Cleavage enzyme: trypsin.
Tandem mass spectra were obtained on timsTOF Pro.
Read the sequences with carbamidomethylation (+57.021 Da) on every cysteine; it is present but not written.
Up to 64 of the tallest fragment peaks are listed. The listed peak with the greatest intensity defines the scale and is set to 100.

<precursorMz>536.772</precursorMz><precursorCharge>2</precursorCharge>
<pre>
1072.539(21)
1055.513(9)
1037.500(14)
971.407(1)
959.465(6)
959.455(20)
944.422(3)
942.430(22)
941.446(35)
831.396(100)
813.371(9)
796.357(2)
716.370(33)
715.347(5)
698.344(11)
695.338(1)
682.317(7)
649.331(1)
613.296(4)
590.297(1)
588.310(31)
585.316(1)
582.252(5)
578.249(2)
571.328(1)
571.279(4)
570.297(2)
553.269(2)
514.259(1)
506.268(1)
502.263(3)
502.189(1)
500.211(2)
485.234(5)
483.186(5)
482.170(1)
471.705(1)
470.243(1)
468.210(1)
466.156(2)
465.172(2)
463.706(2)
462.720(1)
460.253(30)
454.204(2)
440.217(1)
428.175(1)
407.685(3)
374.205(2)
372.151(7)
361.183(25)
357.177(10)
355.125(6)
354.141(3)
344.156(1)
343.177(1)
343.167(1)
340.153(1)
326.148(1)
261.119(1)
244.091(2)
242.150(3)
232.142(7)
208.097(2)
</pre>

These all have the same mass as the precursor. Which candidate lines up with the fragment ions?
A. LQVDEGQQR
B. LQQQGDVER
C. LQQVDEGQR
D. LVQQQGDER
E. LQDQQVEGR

Choice E (LQDQQVEGR). Ion types: b and y; matched: 3 for A, 3 for B, 3 for C, 1 for D and 11 for E.

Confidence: very high
Peak assignments: 232.142 (y2 +GR), 361.183 (y3 +E), 460.253 (y4 +V), 588.310 (y5 +Q), 716.370 (y6 +Q), 831.396 (y7 +D), 959.455 (y8 +Q), 242.150 (b2 +LQ), 357.177 (b3 +D), 485.234 (b4 +Q), 613.296 (b5 +Q), 343.177 (y3-H2O), 344.156 (y3-NH3), 570.297 (y5-H2O), 571.279 (y5-NH3), 407.685 (y7-NH3^2), 941.446 (y8-H2O), 942.430 (y8-NH3), 340.153 (b3-NH3), 468.210 (b4-NH3), 695.338 (b6-NH3), 1072.539 (precursor), 244.091 (int. QD), 372.151 (int. QDQ), 500.211 (int. QDQQ)